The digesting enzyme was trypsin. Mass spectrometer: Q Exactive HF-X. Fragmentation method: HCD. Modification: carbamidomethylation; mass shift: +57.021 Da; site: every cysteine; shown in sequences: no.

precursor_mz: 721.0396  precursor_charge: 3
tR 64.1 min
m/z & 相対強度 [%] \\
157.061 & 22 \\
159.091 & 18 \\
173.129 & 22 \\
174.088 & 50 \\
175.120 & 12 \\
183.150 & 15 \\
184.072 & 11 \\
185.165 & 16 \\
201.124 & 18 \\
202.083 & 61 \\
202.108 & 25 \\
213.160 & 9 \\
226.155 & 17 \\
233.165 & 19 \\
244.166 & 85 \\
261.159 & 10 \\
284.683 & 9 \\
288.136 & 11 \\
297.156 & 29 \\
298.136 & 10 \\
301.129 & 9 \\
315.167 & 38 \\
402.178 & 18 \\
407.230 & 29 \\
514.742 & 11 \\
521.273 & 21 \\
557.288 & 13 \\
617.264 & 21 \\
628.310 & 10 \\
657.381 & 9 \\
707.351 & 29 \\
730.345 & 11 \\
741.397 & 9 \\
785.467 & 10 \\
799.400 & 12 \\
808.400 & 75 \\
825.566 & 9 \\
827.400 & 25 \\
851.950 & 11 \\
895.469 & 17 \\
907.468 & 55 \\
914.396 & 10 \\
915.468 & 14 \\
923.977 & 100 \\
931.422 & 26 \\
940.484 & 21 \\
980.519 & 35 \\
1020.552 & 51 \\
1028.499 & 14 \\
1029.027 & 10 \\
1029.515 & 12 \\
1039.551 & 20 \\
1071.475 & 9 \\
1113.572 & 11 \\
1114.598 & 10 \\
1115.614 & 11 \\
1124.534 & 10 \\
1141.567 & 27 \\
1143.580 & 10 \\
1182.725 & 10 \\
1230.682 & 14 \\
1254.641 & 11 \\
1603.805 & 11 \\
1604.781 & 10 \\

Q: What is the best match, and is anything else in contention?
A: NSLGSSNRDPILVTWNYPK, probability 99%

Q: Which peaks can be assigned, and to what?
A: {"y2+": 244.166, "y3+": 407.230, "y4+": 521.273, "y5+": 707.351, "y6+": 808.400, "y7+": 907.468, "y8+": 1020.552, "y10+": 1230.682, "y14++": 851.950, "y15++": 895.469, "y16++": 923.977, "y17++": 980.519, "b2+": 202.083, "b3+": 315.167, "b9+": 931.422, "b10++": 514.742, "b11+": 1141.567, "b12+": 1254.641, "y2-H2O+": 226.155, "y16-NH3++": 915.468, "b2-H2O+": 184.072, "b3-H2O+": 297.156, "b9-NH3+": 914.396, "b11-NH3+": 1124.534, "a2+": 174.088, "a11+": 1113.572, "int SL-CO": 173.129, "int LV-CO": 185.165, "int SL": 201.124, "int LV": 213.160, "int TW": 288.136, "int WN": 301.129, "int TWN": 402.178, "immonium W": 159.091}

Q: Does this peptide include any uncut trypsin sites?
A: 1, after R8.

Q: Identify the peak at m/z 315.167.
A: Peak at m/z 315.167, assigned b3+: the first 3 residues (NSL), charge 1+.

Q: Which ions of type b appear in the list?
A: b2, b3, b9, b10, b11 and b12.